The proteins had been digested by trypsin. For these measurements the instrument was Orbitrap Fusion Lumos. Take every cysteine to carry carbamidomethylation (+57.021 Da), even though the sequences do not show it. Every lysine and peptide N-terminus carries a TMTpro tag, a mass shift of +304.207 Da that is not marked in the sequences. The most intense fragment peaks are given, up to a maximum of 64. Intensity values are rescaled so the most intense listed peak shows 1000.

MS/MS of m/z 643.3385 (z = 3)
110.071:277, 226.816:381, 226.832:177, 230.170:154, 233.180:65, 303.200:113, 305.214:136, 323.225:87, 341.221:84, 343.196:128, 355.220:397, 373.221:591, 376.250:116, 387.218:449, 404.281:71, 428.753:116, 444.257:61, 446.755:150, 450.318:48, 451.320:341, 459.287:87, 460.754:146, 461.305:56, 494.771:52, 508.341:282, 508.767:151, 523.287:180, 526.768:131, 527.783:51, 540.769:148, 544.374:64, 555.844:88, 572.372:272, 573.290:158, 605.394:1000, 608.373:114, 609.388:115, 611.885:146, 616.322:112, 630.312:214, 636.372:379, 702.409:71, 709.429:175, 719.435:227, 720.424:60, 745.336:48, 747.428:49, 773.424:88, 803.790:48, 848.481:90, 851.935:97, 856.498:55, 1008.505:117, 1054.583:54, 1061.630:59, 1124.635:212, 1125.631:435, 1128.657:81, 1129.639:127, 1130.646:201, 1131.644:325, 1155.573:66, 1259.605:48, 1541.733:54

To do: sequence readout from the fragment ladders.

Precursor: m/z 643.3385; charge: 3+; neutral mass: 1926.994 Da.

y ladder, starting at 19.018 for water plus a proton, read from the C-terminus:
y1 451.320: +432.302 = K(+304.21)
y2 508.341: +57.021 = G
y3 605.394: +97.053 = P
y4 719.435: +114.041 = N
y5 848.481: +129.046 = E
y6 1008.505: +160.024 = C(+57.02)
y7 1155.573: +147.068 = F
Going from the last y ion to the whole peptide (MH+): 772.43 = a gap, not read here

From a start of one proton (1.007), the b ions read from the N-terminal end:
b1 376.250: +375.243 = A with the terminal +304.21
b2 523.287: +147.037 = M(+15.99)
b3 636.372: +113.085 = L/I
b4 773.424: +137.052 = H

This spectrum was matched to AM(+15.99)LHFCENPGK, which has a computed mass of 1926.994 Da. The steps do not tell L from I, so the letters chosen there are not shown by the ladders.

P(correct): 99%
Marked peaks:
y1 +K 451.320
y2 +G 508.341
y3 +P 605.394
y3²⁺ 303.200
y4 +N 719.435
y5 +E 848.481
y6 +C 1008.505
y7 +F 1155.573
b1 +A 376.250
b2 +M(+15.99) 523.287
b3 +L 636.372
b4 +H 773.424
b4²⁺ 387.218
b5²⁺ +F 460.754
b6²⁺ +C 540.769
y4-NH3 702.409
b2-CH4SO 459.287
b3-CH4SO 572.372
b4-CH4SO 709.429
b5-CH4SO 856.498
a3 608.373
imm(H) 110.071
tag ion 305.214